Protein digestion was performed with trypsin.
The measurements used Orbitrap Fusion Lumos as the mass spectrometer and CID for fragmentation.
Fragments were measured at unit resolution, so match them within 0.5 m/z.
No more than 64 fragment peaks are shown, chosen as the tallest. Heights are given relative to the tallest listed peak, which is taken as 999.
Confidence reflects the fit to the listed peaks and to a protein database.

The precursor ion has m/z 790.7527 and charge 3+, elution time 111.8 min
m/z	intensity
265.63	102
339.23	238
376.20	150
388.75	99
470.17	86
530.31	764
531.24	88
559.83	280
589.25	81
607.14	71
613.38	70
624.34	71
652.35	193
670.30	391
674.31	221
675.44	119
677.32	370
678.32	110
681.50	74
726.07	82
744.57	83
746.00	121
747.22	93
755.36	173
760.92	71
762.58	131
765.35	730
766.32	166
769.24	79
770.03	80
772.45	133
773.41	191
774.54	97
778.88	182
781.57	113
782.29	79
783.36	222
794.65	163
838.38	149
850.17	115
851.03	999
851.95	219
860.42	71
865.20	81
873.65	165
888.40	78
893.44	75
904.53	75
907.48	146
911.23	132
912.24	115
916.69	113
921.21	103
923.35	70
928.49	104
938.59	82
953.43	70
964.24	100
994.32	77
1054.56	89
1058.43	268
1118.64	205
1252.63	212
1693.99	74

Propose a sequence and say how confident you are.
SGLGELILPENEPGSSIM[+15.9949]PGK[+229.1629]
Posterior probability: 99%

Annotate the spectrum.
y(3)^2+: 265.63
y(4)^2+: 339.23
y(1): 376.20
y(3): 530.31
y(3) isotope: 531.24
y(9)^2+: 559.83
y(10)^2+: 624.34
b(7)-18: 652.35
b(7): 670.30
y(4): 677.32
y(4) isotope: 678.32
y(11)^2+: 681.50
y(12)^2+: 746.00
a(8): 755.36
b(8)-18: 765.35
b(8)-18 isotope: 766.32
y(5)-18: 772.45
y(5)-17: 773.41
y(5)-17 isotope: 774.54
b(8): 783.36
y(13)^2+: 794.65
b(17)-18^2+: 838.38
y(14)^2+: 851.03
y(6)-17: 860.42
y(15)^2+: 907.48
b(18)^2+: 921.21
y(16)^2+: 964.24
y(9): 1118.64
b(12): 1252.63
b(17): 1693.99

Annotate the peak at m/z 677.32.
That's y(4) at m/z 677.32, in other words the last 4 residues (MPGK), charge 1+.

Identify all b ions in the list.
b7, b8, b12, b17 and b18.